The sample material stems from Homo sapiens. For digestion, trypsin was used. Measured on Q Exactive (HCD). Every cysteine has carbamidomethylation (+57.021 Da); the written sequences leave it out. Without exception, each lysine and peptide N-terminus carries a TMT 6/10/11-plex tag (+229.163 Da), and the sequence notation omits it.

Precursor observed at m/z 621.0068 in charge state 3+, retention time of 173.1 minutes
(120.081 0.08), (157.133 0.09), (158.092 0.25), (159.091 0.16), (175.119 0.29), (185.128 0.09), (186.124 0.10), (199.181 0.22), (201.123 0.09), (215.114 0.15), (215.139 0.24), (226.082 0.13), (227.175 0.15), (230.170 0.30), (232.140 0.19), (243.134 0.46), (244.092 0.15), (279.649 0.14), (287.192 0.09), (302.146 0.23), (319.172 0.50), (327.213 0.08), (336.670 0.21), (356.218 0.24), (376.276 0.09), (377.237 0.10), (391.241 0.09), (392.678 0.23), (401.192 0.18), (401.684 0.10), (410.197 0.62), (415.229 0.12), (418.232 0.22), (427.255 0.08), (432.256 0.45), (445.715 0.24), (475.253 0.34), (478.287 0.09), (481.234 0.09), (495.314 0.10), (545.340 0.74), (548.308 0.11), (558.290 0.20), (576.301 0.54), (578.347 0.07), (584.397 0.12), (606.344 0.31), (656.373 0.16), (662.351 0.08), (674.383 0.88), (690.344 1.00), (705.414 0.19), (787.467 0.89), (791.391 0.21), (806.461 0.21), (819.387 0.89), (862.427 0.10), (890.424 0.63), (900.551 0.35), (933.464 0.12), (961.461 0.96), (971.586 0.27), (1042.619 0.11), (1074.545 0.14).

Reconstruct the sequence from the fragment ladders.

At charge 3+, a precursor m/z of 621.0068 gives a neutral mass of 1859.999 Da.

y ladder, starting at 19.018 for water plus a proton, read from the C-terminus:
y1 175.119: +156.101 = R
y2 232.140: +57.021 = G
y3 319.172: +87.032 = S
y4 432.256: +113.084 = L/I
y5 545.340: +113.084 = L/I
y6 674.383: +129.043 = E
y7 787.467: +113.084 = L/I
y8 900.551: +113.084 = L/I
y9 971.586: +71.035 = A
y10 1042.619: +71.033 = A
From the end of the y ladder to the whole peptide (MH+): 818.39 = an unassigned stretch

b series | from N-terminus | start H+ (1.007):
b1 287.192: +286.185 = G with the terminal +229.16
b2 418.232: +131.040 = M
b3 475.253: +57.021 = G
b4 576.301: +101.048 = T
b5 690.344: +114.043 = N
b6 819.387: +129.043 = E
b7 890.424: +71.037 = A
b8 961.461: +71.037 = A
b9 1074.545: +113.084 = L/I

Answer: the peptide is GMGTNEAAIIEILSGR, with calculated mass 1859.998 Da. The steps do not tell L from I, so the letters chosen there are not shown by the ladders.

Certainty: 99%
Annotation: 157.133 -> internal-AI-CO, 158.092 -> y1-NH3, 175.119 -> y1, 185.128 -> internal-AI, 199.181 -> internal-II-CO, 201.123 -> internal-LS, 215.114 -> y2-NH3, 215.139 -> internal-IE-CO, 226.082 -> internal-NE-H2O, 227.175 -> internal-II, 230.170 -> tag ion, 232.140 -> y2, 243.134 -> internal-IE, 244.092 -> internal-NE, 287.192 -> b1, 302.146 -> y3-NH3, 319.172 -> y3, 356.218 -> internal-IIE, 415.229 -> y4-NH3, 418.232 -> b2, 427.255 -> internal-AIIE, 432.256 -> y4, 475.253 -> b3, 545.340 -> y5, 548.308 -> a4, 558.290 -> b4-H2O, 576.301 -> b4, 656.373 -> y6-H2O, 662.351 -> a5, 674.383 -> y6, 690.344 -> b5, 787.467 -> y7, 791.391 -> a6, 819.387 -> b6, 862.427 -> a7, 890.424 -> b7, 900.551 -> y8, 933.464 -> a8, 961.461 -> b8, 971.586 -> y9, 1042.619 -> y10, 1074.545 -> b9